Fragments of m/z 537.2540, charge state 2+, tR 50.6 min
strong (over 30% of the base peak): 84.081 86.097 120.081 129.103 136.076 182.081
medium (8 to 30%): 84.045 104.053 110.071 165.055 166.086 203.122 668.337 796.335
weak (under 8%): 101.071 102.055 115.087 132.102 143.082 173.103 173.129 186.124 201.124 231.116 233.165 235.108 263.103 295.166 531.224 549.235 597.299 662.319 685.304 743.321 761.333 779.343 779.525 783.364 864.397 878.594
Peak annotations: K-NH3 immonium at 84.081, L/I immonium at 86.097, M immonium at 104.053, Y immonium at 136.076, int SI-CO at 173.129, y1 at 182.081, int SI at 201.124, a2 at 203.122, b2 at 231.116, y2 at 295.166, b7-H2O at 761.333, b7 at 779.343
Putative peptide: MVKDMSSIY 90%
Mods: none | Molecular formula: C46H76N10O15S2 | Backbone bonds with an ion: 3 of 8 | Source protein: Small subunit processome component 20 homolog (UTP20, O75691) | Residues: 163-171 | Residues whose order the peaks leave open: M1-V2, K3-S7

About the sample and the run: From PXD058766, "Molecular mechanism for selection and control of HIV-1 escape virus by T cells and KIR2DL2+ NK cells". Species in the dataset: Homo sapiens and Human immunodeficiency virus 1. Recorded for this sample: strain: CD4.221-C*12:02; material: B lymphoblastoid cells; treatment: HIV-1 NL4-3 PolV472A infection; genotype: virus Pol V472A mutant; time: 3 days post infection; extract: HLA class I peptides (W6/32 immunoprecipitation); fraction: even fraction pool. These peptides were analyzed without prior protease digestion. Acquired on Q Exactive HF.